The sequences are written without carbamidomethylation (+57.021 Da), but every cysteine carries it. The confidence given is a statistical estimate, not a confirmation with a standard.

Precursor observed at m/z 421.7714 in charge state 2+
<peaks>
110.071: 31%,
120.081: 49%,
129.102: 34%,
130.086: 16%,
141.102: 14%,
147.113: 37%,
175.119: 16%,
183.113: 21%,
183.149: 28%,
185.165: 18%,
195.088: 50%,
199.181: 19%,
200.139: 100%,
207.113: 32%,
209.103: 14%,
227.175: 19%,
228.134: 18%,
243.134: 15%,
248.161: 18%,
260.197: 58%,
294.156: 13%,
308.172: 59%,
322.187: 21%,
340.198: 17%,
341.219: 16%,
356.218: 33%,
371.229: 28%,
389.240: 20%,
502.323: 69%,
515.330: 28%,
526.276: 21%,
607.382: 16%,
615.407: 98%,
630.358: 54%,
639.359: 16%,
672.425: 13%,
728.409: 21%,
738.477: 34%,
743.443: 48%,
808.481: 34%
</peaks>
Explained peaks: 129.102: y1-H2O+; 130.086: y1-NH3+; 147.113: y1+; 200.139: a2+; 228.134: b2+; 260.197: y2+; 341.219: b3+; 356.218: LLE internal; 371.229: y3-H2O+; 389.240: y3+; 502.323: y4+; 615.407: y5+
Proposed sequence: NLLLELK (prob. 90%)
Modified residues: none; Elemental formula: C39H71N9O11; Calculated mass: 841.5273 Da; Error: +1.1 ppm; Matched intensity: 42%; Bonds covered: 5 of 6; Precursor neutral mass: 841.528 Da

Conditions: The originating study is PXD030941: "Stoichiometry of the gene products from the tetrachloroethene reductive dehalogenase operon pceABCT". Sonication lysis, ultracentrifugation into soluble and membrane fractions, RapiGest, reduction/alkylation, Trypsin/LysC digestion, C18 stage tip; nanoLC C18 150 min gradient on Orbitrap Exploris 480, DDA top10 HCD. Peptides were produced with trypsin as the protease. Spectrometer: Orbitrap Exploris 480.